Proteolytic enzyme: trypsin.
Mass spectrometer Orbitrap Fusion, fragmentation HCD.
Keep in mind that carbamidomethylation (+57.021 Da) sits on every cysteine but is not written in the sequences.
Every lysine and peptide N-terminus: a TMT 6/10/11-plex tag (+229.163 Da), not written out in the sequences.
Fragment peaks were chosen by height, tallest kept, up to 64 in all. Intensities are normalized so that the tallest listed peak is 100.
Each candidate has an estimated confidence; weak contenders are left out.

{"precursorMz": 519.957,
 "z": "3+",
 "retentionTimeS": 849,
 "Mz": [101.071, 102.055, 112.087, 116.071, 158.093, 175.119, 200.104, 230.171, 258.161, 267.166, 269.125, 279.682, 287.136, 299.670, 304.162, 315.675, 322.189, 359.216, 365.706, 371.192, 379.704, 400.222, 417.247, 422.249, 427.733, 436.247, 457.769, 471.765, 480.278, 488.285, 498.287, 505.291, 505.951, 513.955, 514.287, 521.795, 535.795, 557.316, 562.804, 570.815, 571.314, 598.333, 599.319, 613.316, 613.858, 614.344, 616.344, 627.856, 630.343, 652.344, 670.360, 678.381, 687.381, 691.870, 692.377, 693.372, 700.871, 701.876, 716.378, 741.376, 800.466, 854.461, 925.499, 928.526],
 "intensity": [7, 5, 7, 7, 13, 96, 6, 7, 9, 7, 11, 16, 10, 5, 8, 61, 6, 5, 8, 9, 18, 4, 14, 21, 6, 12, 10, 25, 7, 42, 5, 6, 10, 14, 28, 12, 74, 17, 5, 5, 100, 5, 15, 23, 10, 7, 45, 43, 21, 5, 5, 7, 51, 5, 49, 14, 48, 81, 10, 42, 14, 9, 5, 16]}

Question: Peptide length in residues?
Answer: It has 11 residues.

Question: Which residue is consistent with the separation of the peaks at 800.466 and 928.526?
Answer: The step is 128.060; glutamine (Q) has residue mass 128.059 and matches it.

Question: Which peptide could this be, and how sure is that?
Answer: ERDQLAQALER
Chance of being right: 99%
Competing matches: nothing close

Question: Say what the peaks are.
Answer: immonium Q 101.07; immonium E 102.06; immonium R-NH3 112.09; y_1-NH3 158.09; y_1 175.12; int. AQ 200.10; whole tag 230.17; b_2^2 258.16; y_2-NH3 287.14; y_5-H2O^2 299.67; y_2 304.16; b_3^2 315.68; b_1 359.22; b_4-NH3^2 371.19; b_4^2 379.70; y_3-NH3 400.22; y_3 417.25; b_5-NH3^2 427.73; b_5^2 436.25; b_6^2 471.77; y_4 488.29; b_2-NH3 498.29; precursor-H2O^3 513.96; precursor-NH3^3 514.29; b_7^2 535.80; b_8-NH3^2 562.80; b_8^2 571.31; y_5-H2O 598.33; y_5-NH3 599.32; b_3-NH3 613.32; y_5 616.34; b_9^2 627.86; b_3 630.34; y_6-NH3 670.36; y_6 687.38; b_10^2 692.38; b_4-NH3 741.38; y_7 800.47; b_5-NH3 854.46; b_6-NH3 925.50; y_8 928.53

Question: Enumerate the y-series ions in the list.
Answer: y1, y2, y3, y4, y5, y6, y7 and y8.